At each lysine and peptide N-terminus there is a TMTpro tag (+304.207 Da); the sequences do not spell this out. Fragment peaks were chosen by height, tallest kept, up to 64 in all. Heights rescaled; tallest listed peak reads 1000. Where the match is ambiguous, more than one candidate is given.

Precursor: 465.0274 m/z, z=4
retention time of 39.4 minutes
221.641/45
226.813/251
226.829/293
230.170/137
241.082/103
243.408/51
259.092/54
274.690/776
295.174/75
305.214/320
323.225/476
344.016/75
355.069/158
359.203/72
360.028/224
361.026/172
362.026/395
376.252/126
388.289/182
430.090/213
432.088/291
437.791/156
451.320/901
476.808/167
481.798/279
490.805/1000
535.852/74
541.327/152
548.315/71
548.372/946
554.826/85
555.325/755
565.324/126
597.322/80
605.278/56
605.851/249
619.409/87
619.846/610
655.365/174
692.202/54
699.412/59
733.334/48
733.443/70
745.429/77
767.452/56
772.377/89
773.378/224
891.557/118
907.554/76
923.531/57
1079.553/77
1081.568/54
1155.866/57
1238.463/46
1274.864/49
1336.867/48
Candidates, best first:
* ADGKEEAPK: very high, 99%
Modified residues: only the fixed ones
Calculated mass: 1856.0825 Da
Mass error: -1.1 ppm
Explained intensity: 52%
Bonds covered: 6 of 8
Protein's organism: Bdellovibrio bacteriovorus
Measured neutral mass: 1856.080 Da
Annotation:
490.805,b4++
548.372,y2+
451.320,y1+
274.690,y2++
555.325,b5++
619.846,b6++
305.214,whole tag
481.798,b4-H2O++
655.365,b7++
376.252,b1+
241.082,int EE-H2O
619.409,y3+
259.092,int EE

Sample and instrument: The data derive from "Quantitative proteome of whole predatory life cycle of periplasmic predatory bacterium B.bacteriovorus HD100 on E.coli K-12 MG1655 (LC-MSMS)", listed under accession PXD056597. The sample under study is from Bdellovibrio bacteriovorus HD100. The study measures the proteome of the predatory bacterium Bdellovibrio bacteriovorus HD100 across its whole predatory life cycle on Escherichia coli K-12 MG1655 prey, sampling from 15 min to 7 h after mixing, plus attack-phase predator and prey-only controls. Each biological replicate (five in total) was TMTpro 18-plex labelled with a pooled reference, then fractionated at high pH before LC-MS/MS. Recorded for this sample: strain: HD100 and K-12 MG1655; material: cell pellet; genotype: wild type; medium: Ca/HEPES buffer. Protease for the digest: trypsin. Recorded on Orbitrap Fusion Lumos.